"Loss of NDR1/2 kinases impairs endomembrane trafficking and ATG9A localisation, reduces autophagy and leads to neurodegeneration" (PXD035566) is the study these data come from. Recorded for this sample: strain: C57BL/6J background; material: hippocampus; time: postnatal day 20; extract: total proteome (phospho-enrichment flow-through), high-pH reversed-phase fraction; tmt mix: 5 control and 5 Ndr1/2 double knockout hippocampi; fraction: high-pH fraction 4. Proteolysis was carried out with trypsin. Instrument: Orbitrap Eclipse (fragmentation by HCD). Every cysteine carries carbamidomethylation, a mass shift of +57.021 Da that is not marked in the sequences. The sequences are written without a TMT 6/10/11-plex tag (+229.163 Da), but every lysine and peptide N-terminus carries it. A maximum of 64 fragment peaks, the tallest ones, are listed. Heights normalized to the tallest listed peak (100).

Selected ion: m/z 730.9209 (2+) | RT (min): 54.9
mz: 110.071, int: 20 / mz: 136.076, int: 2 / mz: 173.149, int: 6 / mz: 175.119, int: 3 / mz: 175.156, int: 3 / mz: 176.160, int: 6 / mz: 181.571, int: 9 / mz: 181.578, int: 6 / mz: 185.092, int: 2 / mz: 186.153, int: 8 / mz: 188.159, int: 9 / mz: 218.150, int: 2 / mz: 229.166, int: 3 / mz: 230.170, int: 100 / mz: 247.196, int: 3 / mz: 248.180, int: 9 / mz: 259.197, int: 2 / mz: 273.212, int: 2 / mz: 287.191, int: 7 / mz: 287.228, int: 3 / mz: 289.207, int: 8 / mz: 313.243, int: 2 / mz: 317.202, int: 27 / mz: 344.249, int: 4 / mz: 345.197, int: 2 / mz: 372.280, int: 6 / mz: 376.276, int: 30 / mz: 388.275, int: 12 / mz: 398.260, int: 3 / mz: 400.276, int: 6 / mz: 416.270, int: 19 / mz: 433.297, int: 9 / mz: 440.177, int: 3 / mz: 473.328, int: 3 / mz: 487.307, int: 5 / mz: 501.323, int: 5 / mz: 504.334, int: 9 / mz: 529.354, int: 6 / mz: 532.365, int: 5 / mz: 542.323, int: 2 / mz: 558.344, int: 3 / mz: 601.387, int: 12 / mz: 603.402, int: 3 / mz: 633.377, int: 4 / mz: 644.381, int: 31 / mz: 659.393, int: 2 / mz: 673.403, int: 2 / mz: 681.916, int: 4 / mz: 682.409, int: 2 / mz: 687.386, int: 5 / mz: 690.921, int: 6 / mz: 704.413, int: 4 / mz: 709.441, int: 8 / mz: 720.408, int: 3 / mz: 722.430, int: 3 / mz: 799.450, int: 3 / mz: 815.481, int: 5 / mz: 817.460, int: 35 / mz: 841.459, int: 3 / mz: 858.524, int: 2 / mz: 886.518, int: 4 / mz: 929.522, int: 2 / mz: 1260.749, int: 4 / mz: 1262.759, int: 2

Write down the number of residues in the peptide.
The peptide is 9 residues long.

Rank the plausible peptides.
  SVIDPSEQK [very strong]

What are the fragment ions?
mz,ion
376.276,y1
504.334,y2
633.377,y3
720.408,y4
817.460,y5
317.202,b1
416.270,b2
529.354,b3
644.381,b4
487.307,y2-NH3
799.450,y5-H2O
398.260,b2-H2O
289.207,a1
388.275,a2
230.170,intact tag